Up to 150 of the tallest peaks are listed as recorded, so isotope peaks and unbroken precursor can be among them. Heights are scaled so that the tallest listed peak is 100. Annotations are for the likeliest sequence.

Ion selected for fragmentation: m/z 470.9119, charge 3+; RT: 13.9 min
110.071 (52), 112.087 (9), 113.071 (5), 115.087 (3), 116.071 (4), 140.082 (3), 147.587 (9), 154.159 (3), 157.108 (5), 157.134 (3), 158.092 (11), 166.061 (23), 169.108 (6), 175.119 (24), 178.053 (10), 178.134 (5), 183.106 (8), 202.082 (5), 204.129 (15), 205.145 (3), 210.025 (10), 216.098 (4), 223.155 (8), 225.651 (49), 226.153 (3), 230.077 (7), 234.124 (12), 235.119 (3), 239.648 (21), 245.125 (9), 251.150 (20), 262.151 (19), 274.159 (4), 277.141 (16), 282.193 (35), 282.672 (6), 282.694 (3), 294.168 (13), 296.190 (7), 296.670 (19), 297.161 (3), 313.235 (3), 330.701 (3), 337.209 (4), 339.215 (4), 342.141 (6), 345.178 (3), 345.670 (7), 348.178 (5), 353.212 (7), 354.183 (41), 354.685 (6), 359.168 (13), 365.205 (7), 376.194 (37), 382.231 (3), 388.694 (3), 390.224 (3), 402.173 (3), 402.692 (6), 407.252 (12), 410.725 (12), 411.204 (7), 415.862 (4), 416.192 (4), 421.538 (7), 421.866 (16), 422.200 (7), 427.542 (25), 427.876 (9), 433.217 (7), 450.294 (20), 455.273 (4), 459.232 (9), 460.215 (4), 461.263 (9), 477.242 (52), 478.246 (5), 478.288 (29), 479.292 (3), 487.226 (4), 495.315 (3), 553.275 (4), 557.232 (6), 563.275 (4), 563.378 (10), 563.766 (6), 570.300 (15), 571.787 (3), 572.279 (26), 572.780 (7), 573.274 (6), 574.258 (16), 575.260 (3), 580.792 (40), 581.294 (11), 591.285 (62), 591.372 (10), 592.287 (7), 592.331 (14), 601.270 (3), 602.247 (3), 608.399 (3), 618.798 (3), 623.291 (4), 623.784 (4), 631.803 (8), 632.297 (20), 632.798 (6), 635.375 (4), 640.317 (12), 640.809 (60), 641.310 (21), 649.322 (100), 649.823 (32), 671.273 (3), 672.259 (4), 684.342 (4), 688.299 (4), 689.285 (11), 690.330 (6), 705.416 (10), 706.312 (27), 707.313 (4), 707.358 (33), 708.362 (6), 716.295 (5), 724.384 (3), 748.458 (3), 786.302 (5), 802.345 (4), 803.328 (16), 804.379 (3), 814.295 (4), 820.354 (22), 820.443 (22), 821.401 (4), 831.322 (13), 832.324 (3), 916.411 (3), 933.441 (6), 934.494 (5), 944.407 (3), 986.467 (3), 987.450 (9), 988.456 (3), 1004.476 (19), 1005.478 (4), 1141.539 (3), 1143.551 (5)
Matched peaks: y1 +R = 175.119 | y2 +S = 262.151 | y3 +N = 376.194 | y4 +T = 477.242 | y5 +N = 591.285 | y6 +D = 706.312 | y7 +N = 820.354 | y8 +I = 933.441 | y9 +A = 1004.476 | y10^2 +R = 580.792 | y11^2 +H = 649.322 | y11^3 = 433.217 | b2 +IH = 251.150 | b3 +R = 407.252 | b3^2 = 204.129 | b4 +A = 478.288 | b4^2 = 239.648 | b5 +I = 591.372 | b5^2 = 296.190 | b6 +N = 705.416 | b6^2 = 353.212 | b7 +D = 820.443 | b7^2 = 410.725 | b8 +N = 934.494 | y1-18 = 157.108 | y1-17 = 158.092 | y2-17 = 245.125 | y3-17 = 359.168 | y4-18 = 459.232 | y4-17 = 460.215 | y5-18 = 573.274 | y5-17 = 574.258 | y6-18 = 688.299 | y6-17 = 689.285 | y7-18 = 802.345 | y7-17 = 803.328 | y8-17 = 916.411 | y9-18 = 986.467 | y9-17 = 987.450 | y10-17 = 1143.551 | y10-18^2 = 571.787 | y10-17^2 = 572.279 | y11-18^2 = 640.317 | y11-17^2 = 640.809 | b3-17 = 390.224 | b4-17 = 461.263 | a2 = 223.155 | a4 = 450.294 | a5 = 563.378 | int NS = 202.082 | int NT = 216.098 | int ND = 230.077 | int HR = 294.168 | int HRA = 365.205 | int RAIN = 455.273 | Imm-H = 110.071 | Imm-R-17 = 112.087 | y4 iso1 = 478.246 | b4 iso1 = 479.292 | y10-17^2 iso1 = 572.780 | y5-17 iso1 = 575.260 | y10^2 iso1 = 581.294 | y5 iso1 = 592.287 | y11-17^2 iso1 = 641.310 | y11^2 iso1 = 649.823 | y6 iso1 = 707.313 | y9-17 iso1 = 988.456 | y9 iso1 = 1005.478
Sequence: IHRAINDNTNSR - near certain
PTMs: none | Elemental formula: C56H95N23O20 | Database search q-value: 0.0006 | From protein: Transmembrane emp24 domain-containing protein 2 (Tmed2, Q9R0Q3) | Protein positions: 157-168 | Taxon: Mus musculus | Observed mass: 1409.714 Da

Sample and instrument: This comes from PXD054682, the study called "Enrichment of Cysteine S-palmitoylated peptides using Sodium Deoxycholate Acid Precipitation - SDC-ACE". Species listed for the study: Acyrthosiphon pisum and Mus musculus. Sample conditions: material: tissue membrane protein fraction (pooled TMT mix of six tissues); tmt channels: kidney, heart, brain, liver, brown adipose tissue, white adipose tissue (2 replicates each), tissue mixture; extract: SDC-ACE enriched de-palmitoylated peptides; method: TMTpro labelling, high pH RP fractionation, Orbitrap Exploris 480, HCD; fraction: high pH fraction 04. Proteins were proteolysed with trypsin. How were the ions fragmented? By HCD.